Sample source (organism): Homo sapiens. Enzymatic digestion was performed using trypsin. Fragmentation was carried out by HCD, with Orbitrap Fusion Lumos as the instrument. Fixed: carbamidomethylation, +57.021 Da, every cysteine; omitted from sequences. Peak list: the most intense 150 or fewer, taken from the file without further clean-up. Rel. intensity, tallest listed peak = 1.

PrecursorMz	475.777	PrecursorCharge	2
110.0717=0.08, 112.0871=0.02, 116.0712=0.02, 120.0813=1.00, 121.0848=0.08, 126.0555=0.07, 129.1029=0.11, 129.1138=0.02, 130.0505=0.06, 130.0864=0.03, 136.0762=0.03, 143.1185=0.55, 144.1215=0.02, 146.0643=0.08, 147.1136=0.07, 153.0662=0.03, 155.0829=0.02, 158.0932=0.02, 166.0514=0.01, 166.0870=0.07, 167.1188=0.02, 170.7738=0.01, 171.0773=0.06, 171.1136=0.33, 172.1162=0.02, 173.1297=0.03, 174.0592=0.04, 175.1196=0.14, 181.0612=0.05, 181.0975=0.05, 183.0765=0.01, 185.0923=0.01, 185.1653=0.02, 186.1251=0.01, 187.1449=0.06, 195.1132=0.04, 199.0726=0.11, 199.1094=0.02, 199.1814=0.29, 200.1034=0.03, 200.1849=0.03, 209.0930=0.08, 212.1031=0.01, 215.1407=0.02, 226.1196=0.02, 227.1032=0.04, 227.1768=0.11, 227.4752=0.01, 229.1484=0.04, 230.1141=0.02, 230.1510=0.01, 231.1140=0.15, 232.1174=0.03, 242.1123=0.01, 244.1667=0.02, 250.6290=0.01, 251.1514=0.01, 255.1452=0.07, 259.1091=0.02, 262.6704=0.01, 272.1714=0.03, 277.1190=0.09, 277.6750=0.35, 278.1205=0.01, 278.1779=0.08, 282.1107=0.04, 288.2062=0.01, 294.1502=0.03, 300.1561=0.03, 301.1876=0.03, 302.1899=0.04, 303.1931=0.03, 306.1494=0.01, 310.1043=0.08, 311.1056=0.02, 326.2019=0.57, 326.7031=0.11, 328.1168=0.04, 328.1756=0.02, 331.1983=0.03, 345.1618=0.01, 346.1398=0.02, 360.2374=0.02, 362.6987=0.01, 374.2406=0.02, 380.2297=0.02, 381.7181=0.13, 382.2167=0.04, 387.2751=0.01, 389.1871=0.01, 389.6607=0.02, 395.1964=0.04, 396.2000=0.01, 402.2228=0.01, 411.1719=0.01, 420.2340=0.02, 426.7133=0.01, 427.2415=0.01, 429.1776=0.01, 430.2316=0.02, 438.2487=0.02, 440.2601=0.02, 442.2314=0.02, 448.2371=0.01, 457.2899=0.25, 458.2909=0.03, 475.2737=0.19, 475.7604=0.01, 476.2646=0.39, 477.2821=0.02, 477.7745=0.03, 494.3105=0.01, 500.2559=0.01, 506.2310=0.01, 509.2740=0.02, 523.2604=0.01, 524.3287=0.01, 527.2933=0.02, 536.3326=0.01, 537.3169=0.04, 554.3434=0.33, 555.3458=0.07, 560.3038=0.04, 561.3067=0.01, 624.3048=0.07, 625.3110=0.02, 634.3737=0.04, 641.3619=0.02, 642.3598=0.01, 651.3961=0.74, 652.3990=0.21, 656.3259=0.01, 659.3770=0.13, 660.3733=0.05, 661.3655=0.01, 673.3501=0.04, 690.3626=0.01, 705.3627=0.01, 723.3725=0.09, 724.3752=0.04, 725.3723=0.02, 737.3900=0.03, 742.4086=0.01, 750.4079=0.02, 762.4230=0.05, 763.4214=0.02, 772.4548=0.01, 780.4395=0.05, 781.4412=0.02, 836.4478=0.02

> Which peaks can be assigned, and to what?
y1+ +R (175.1196), y3+ +GK (360.2374), y4+ +P (457.2899), y4++ (229.1484), y5+ +P (554.3434), y5++ (277.6750), y6+ +P (651.3961), y6++ (326.2019), y7+ +E (780.4395), b2+ +GL (171.1136), b3+ +E (300.1561), y1-NH3+ (158.0932), y4-NH3+ (440.2601), y5-NH3+ (537.3169), y6-NH3+ (634.3737), y7-H2O+ (762.4230), y7-H2O++ (381.7181), a2+ (143.1185), internal-PG (155.0829), internal-PP-CO (167.1188), internal-GK (186.1251), internal-PP (195.1132), internal-EP-CO (199.1094), internal-EP-H2O (209.0930), internal-EP (227.1032), internal-PPGK (380.2297), internal-PPPGK (477.2821), R-NH3 immonium (112.0871), R immonium (129.1138), a2+ isotope (144.1215), b2+ isotope (172.1162), y5++ isotope (278.1779), y6++ isotope (326.7031), y7-H2O++ isotope (382.2167), y4+ isotope (458.2909), y5+ isotope (555.3458), y6+ isotope (652.3990), y7-H2O+ isotope (763.4214), y7+ isotope (781.4412)

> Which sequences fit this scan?
GLEPPPGKR
Confidence in the match: 0.99

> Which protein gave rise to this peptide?
Cancer-related nucleoside-triphosphatase (NTPCR, Q9BSD7), residues 66 to 74.

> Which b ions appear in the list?
b2 and b3.